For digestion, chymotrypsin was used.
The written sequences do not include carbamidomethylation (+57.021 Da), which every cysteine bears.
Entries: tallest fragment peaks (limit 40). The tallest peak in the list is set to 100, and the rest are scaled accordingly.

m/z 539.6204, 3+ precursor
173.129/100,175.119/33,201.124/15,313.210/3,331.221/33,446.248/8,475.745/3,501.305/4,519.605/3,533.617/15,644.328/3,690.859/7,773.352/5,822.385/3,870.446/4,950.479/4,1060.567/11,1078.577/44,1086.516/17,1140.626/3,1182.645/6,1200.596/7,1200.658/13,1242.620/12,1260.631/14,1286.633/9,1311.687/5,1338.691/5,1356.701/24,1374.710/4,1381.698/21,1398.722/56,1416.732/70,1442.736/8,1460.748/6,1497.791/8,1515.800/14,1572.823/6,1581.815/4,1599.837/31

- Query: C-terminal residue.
  R (arginine).

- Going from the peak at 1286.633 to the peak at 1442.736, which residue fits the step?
  gap=156.103; residue=arginine (R); residue mass=156.101

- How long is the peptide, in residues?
  It contains 13 residues.

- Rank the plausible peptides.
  {"TVSEKRVQNEDRR": "99%"}

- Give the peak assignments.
  173.129 (a2); 175.119 (y1); 201.124 (b2); 313.210 (y2-H2O); 331.221 (y2); 446.248 (y3); 533.617 (parent-H2O 3+); 1182.645 (y9-H2O); 1200.658 (y9); 1286.633 (b11); 1311.687 (y10-H2O); 1398.722 (y11-H2O); 1416.732 (y11); 1442.736 (b12); 1497.791 (y12-H2O); 1515.800 (y12)